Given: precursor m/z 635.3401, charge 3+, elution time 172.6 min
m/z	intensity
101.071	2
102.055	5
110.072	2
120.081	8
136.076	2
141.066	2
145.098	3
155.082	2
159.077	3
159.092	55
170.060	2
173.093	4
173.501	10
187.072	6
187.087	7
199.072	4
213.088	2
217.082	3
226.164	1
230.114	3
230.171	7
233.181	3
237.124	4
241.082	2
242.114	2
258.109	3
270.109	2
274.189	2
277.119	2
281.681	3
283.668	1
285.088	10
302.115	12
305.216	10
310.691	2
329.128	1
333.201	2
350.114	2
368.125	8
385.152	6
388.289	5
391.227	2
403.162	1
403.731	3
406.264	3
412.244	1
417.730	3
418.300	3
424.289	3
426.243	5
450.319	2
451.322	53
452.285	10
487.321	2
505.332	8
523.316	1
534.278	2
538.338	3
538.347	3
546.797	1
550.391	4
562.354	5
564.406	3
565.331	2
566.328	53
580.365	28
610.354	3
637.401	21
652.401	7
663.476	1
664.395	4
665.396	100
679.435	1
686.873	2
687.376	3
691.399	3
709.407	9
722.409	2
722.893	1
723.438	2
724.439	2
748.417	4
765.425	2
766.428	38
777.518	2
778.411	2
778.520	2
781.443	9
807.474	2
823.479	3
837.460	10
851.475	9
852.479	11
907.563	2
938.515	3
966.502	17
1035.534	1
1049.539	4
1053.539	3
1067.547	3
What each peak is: y(1) +K(tmtpro) at 451.322, y(1)++ at 226.164, y(2) +E at 580.365, y(3) +Q(deam) at 709.407, y(4) +G at 766.428, y(5) +A at 837.460, y(6) +T at 938.515, y(7) +D at 1053.539, b(1) +(tmtpro)-F at 452.285, b(2) +N at 566.328, b(3) +V at 665.396, b(4) +W at 851.475, b(5) +D at 966.502, b(6) +T at 1067.547, y(2)-H2O at 562.354, y(2)-H2O++ at 281.681, y(3)-H2O at 691.399, y(4)-H2O at 748.417, y(7)-H2O at 1035.534, b(6)-H2O at 1049.539, a(1) at 424.289, a(3) at 637.401, a(4) at 823.479, internal TA-CO at 145.098, internal TA-H2O at 155.082, internal GQ(deam)-CO at 159.077, internal TA at 173.093, internal GQ(deam) at 187.072, internal DT-H2O at 199.072, internal DT at 217.082, internal TAG at 230.114, internal AGQ(deam) at 258.109, internal WD at 302.115, internal WDT-H2O at 385.152, internal WDT at 403.162, immonium E at 102.055, immonium F at 120.081, immonium W at 159.092, intact tag at 305.216
Ranked matches:
- (tmtpro)-FNVWDTAGQ(deam)EK(tmtpro), 99%
Molecular formula: C74[13C]14H132N16[15N]4O26
Calculated mass: 1902.9973 Da
Mass error: +0.6 ppm
Cleavages seen: 10 of 10
Order not shown by the fragments: none

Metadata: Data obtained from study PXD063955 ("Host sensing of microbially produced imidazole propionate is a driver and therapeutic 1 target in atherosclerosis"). Organism(s): Mus musculus. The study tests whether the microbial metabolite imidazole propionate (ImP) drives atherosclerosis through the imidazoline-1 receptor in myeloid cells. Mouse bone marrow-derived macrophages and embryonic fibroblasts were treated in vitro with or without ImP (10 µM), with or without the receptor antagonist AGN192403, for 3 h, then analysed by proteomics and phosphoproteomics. The proteins were cleaved with trypsin. Spectra were recorded on Orbitrap Fusion using HCD fragmentation.